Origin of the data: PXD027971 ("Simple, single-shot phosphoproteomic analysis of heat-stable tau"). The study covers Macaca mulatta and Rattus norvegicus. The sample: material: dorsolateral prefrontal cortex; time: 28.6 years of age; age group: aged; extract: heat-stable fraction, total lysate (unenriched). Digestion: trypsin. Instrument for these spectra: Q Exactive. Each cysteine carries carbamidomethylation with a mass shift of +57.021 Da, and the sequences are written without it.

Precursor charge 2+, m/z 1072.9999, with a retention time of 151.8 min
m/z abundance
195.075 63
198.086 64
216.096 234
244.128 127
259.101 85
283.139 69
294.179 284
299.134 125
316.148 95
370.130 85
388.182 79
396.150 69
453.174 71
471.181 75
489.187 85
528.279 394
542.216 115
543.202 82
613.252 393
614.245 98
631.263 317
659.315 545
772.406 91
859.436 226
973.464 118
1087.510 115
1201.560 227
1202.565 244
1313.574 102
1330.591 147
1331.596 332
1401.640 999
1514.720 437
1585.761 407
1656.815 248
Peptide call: GDSQTAAIAENNNSIMSFFK
Certainty: near certain
Elemental formula: C91H141N25O33S
Calculated mass: 2143.9844 Da
Precursor mass error: +0.4 ppm
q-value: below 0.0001
Order not fixed by the main ion series: G1-T5, S17-F18, F19-K20
Peak annotations: [(198.086, "internal-SQ-H2O"), (216.096, "internal-SQ"), (244.128, "internal-TAA"), (294.179, "y2"), (370.130, "b4-H2O"), (388.182, "internal-SQTA"), (471.181, "b5-H2O"), (489.187, "b5"), (528.279, "y4"), (542.216, "b6-H2O"), (543.202, "b6-NH3"), (613.252, "b7-H2O"), (614.245, "b7-NH3"), (631.263, "b7"), (659.315, "y5"), (772.406, "y6"), (859.436, "y7"), (973.464, "y8"), (1087.510, "y9"), (1201.560, "y10"), (1202.565, "y10 isotope"), (1313.574, "y11-NH3"), (1330.591, "y11"), (1401.640, "y12"), (1514.720, "y13"), (1585.761, "y14"), (1656.815, "y15")]